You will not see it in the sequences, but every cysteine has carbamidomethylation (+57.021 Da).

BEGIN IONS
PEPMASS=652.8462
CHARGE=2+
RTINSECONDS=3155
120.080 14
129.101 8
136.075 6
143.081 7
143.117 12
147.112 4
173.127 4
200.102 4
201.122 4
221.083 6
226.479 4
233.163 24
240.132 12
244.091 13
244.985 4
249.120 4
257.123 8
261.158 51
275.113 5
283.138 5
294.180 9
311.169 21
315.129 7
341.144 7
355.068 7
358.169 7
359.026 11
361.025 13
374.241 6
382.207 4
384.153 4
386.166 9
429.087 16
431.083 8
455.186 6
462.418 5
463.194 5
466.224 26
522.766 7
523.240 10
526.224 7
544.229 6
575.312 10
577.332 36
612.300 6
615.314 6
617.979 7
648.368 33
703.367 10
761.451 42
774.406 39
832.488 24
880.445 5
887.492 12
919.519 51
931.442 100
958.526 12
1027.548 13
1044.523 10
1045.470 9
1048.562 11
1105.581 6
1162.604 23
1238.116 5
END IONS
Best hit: AAGGESALAPSVFK, secure, 99%
Monoisotopic mass: 1303.6772 Da
Precursor error: +0.5 ppm
Matched intensity: 38%
Protein match: Microtubule-associated protein 2 (MAP2, P11137)
Protein positions: 1508-1521
Precursor neutral mass: 1303.678 Da
Peptide ends: one end was not made by the enzyme
Residues whose order the peaks leave open: P10-V12
Ion assignments:
- 919.519: y9
- 761.451: y7
- 577.332: y5
- 648.368: y6
- 832.488: y8
- 1162.604: y12
- 120.080: imm. F
- 244.091: GGE internal
- 1048.562: y10
- 386.166: b5
- 294.180: y2
- 257.123: b4
- 129.101: y1-H2O
- 143.081: b2
- 526.224: b7-H2O
- 358.169: a5
- 315.129: AGGE internal
- 1105.581: y11
- 455.186: b6-H2O
- 544.229: b7
- 200.102: b3
- 147.112: y1

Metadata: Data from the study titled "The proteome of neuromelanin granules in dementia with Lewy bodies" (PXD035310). Species sampled: Homo sapiens. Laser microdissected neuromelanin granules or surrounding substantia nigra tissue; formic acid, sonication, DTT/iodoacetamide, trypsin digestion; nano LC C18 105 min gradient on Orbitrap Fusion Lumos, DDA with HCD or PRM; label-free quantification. The sample was digested using trypsin. Fragmentation was carried out by HCD, with Orbitrap Fusion Lumos as the instrument.